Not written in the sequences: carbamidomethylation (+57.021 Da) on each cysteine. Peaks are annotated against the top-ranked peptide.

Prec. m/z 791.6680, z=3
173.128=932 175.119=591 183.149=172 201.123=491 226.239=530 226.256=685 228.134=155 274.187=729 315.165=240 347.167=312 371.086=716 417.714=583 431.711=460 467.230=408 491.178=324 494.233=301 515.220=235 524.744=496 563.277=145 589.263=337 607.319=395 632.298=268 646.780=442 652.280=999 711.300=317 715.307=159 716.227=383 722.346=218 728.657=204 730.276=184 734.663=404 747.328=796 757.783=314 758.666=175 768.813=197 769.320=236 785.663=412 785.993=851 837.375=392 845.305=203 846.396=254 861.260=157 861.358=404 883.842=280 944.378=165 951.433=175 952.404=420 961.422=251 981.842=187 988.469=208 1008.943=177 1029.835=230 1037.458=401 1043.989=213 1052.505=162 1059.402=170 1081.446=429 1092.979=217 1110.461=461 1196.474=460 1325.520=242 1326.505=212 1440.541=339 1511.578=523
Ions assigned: 175.119 (y_1 +R) | 347.167 (y_3 +GD) | 494.233 (y_4 +F) | 607.319 (y_5 +L) | 722.346 (y_6 +D) | 837.375 (y_7 +D) | 952.404 (y_8 +D) | 1081.446 (y_9 +E) | 1196.474 (y_10 +D) | 1325.520 (y_11 +E) | 1440.541 (y_12 +D) | 1511.578 (y_13 +A) | 861.358 (y_15++ +PL) | 715.307 (y_18+++ +ERH) | 515.220 (b_4) | 652.280 (b_5 +H) | 431.711 (b_7++ +PL) | 467.230 (b_8++ +A) | 524.744 (b_9++ +D) | 589.263 (b_10++ +E) | 646.780 (b_11++ +D) | 711.300 (b_12++ +E) | 768.813 (b_13++ +D) | 883.842 (b_15++ +DD) | 785.663 (p-H2O+++) | 785.993 (p-NH3+++) | 769.320 (b_13++ 13C)
Top candidate: NDERHPLADEDEDDDLFGDR
Match probability: 99%
Competing matches: nothing close
Mods: none
Molecular formula: C96H141N29O42
Theoretical neutral mass: 2371.9789 Da
Precursor error: +1.4 ppm
Explained intensity: 47%
Backbone bonds with an ion: 15 of 19
From protein: Vesicle-associated membrane protein 727 (VAMP727, Q9M376)
Position in protein: 99-118
Neutral mass: 2371.982 Da
Order not shown by the fragments: N1-D2, E3-R4, P6-L7, G18-D19

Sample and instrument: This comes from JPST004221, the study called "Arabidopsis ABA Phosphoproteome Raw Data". Sample from Arabidopsis thaliana. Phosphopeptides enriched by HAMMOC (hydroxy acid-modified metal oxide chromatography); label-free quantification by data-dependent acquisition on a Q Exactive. Recorded for this sample: strain: Col-0; genotype: wild type; material: root; treatment: abscisic acid (ABA); dose: 50 µM; time: 0 min; extract: phosphopeptide enrichment (HAMMOC). Enzyme used for proteolysis: trypsin. Run on Q Exactive, fragmented with HCD.